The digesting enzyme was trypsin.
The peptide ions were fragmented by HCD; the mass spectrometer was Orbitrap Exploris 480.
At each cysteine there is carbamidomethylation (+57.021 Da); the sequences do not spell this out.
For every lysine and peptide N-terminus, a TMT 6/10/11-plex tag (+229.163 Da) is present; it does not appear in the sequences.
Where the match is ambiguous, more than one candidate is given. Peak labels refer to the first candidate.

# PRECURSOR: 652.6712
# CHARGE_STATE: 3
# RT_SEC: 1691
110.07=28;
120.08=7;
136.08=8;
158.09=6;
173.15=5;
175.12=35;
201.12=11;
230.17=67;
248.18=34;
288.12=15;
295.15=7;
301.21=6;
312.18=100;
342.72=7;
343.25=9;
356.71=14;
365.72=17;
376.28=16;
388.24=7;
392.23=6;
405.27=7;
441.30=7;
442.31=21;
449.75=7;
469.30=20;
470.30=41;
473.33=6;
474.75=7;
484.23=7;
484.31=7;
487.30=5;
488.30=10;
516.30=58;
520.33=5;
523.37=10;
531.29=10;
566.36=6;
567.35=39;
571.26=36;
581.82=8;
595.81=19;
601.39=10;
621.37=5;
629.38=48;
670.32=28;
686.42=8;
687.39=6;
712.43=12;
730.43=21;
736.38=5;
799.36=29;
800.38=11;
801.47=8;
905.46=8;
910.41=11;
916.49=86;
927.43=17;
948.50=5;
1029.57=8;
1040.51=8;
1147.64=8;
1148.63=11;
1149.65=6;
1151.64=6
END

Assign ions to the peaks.
175.12 is y1 +R, 312.18 is y2 +H, 484.23 is y4 +GD, 571.26 is y5 +S, 670.32 is y6 +V, 799.36 is y7 +E, 927.43 is y8 +Q, 1040.51 is y9 +L, 301.21 is b1 +A, 388.24 is b2 +S, 516.30 is b3 +Q, 629.38 is b4 +L, 730.43 is b5 +T, 801.47 is b6 +A, 916.49 is b7 +D, 1029.57 is b8 +L, 158.09 is y1-NH3, 295.15 is y2-NH3, 488.30 is a3, 601.39 is a4, 288.12 is internal TAD, 110.07 is H immonium, 230.17 is intact tag

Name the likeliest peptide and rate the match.
ASQLTADLQEVSGDHR
Certainty: 99%
Alternative assignments: n/a

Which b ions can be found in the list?
b1, b2, b3, b4, b5, b6, b7 and b8.